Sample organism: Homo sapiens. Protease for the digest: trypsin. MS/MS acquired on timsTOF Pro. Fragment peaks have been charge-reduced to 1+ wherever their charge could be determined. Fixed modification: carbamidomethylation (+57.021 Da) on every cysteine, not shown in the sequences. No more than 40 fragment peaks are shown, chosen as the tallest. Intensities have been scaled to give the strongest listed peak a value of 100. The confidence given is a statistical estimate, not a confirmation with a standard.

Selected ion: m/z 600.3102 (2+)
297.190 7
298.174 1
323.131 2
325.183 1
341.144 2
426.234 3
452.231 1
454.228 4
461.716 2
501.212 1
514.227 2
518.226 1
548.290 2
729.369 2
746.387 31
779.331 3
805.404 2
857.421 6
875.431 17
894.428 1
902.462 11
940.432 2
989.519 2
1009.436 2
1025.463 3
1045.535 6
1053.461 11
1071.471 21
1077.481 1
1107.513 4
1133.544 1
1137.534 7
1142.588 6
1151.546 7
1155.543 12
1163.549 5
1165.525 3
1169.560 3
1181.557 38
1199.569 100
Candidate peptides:
1. GPGIEPTGNMVK (85%)
PTMs: none | Calculated mass: 1198.6016 Da | Mass error: +3.5 ppm | Explained intensity: 26% | Backbone bonds with an ion: 5 of 11 | Taxon: Homo sapiens | Observed mass: 1198.606 Da | Termini: one end was not made by the enzyme | Stretches of unproven order: G3-I4, P6-T7, G8-K12
Peak labels: a4 = 297.190, b4 = 325.183, a5 = 426.234, b5 = 454.228, PTGNM internal = 501.212, y5 = 548.290, y7-NH3 = 729.369, y7 = 746.387, y8-H2O = 857.421, y8 = 875.431, y10 = 1045.535, y11 = 1142.588